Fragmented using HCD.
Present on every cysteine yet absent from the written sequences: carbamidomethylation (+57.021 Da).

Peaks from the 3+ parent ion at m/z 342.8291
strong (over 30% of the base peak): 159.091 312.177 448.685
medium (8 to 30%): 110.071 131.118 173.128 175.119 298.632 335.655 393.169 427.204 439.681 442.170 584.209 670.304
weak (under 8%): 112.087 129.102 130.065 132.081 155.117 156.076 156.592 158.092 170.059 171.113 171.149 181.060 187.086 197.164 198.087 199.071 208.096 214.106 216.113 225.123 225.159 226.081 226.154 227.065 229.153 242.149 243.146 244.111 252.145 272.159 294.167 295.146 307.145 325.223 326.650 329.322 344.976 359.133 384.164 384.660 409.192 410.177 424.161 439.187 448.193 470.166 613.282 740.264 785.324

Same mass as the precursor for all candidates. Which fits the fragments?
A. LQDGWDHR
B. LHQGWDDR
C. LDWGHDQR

A.

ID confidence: very high
Matched peaks: 110.071 is immonium H, 112.087 is immonium R-NH3, 156.592 is y2^2, 158.092 is y1-NH3, 159.091 is immonium W, 175.119 is y1, 214.106 is y3^2, 225.123 is b2-NH3, 242.149 is b2, 294.167 is y2-H2O, 298.632 is y4-NH3^2, 307.145 is y4^2, 312.177 is y2, 326.650 is y5-H2O^2, 335.655 is y5^2, 359.133 is int(DGW), 384.164 is y6-H2O^2, 384.660 is y6-NH3^2, 393.169 is y6^2, 409.192 is y3-H2O, 410.177 is y3-NH3, 427.204 is y3, 448.193 is y7-H2O^2, 448.685 is y7-NH3^2, 613.282 is y4, 670.304 is y5, 785.324 is y6